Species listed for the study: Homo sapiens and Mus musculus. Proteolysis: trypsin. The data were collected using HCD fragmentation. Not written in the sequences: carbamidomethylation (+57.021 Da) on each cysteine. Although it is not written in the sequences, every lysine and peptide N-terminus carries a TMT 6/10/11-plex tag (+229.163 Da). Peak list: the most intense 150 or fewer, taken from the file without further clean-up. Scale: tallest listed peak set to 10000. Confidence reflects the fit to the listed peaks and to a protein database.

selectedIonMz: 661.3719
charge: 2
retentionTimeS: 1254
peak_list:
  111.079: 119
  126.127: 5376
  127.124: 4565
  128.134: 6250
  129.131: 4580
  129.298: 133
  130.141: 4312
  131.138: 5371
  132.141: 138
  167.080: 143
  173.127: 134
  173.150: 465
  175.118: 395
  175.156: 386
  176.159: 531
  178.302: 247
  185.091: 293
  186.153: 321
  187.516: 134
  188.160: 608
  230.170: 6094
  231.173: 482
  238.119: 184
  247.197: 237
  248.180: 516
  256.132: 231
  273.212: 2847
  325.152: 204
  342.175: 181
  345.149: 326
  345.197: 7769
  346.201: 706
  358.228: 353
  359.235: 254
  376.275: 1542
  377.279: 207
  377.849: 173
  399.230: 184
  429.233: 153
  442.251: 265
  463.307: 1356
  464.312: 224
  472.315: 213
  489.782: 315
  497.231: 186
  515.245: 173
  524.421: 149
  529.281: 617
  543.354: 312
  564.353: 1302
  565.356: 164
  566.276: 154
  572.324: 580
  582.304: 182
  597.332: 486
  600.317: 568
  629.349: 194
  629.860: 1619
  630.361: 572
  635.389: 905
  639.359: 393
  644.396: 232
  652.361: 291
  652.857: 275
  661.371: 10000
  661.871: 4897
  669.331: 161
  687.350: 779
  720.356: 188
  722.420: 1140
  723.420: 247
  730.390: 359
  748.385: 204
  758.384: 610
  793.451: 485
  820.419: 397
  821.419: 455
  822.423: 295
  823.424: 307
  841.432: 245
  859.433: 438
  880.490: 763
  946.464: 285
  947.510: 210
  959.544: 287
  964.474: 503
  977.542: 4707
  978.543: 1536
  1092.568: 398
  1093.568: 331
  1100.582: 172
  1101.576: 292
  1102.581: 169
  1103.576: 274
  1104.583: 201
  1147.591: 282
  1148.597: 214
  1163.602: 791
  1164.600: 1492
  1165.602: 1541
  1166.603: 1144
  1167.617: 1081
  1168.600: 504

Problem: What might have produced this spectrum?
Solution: DPSASATSK [confident]

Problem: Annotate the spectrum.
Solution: 126.127 [reporter] | 127.124 [reporter] | 128.134 [reporter] | 129.131 [reporter] | 130.141 [reporter] | 131.138 [reporter] | 132.141 [reporter isotope] | 167.080 [internal PS-H2O] | 185.091 [internal PS] | 230.170 [tag ion] | 231.173 [tag ion isotope] | 345.197 [b1] | 346.201 [b1 isotope] | 376.275 [y1] | 377.279 [y1 isotope] | 442.251 [b2] | 463.307 [y2] | 464.312 [y2 isotope] | 515.245 [internal PSASAT] | 529.281 [b3] | 564.353 [y3] | 565.356 [y3 isotope] | 572.324 [a4] | 582.304 [b4-H2O] | 600.317 [b4] | 635.389 [y4] | 652.361 [prec-H2O^2+] | 652.857 [prec-H2O^2+ isotope] | 661.371 [prec^2+] | 661.871 [prec^2+ isotope] | 669.331 [b5-H2O] | 687.350 [b5] | 722.420 [y5] | 723.420 [y5 isotope] | 730.390 [a6] | 758.384 [b6] | 793.451 [y6] | 841.432 [b7-H2O] | 859.433 [b7] | 880.490 [y7] | 946.464 [b8] | 977.542 [y8] | 978.543 [y8 isotope]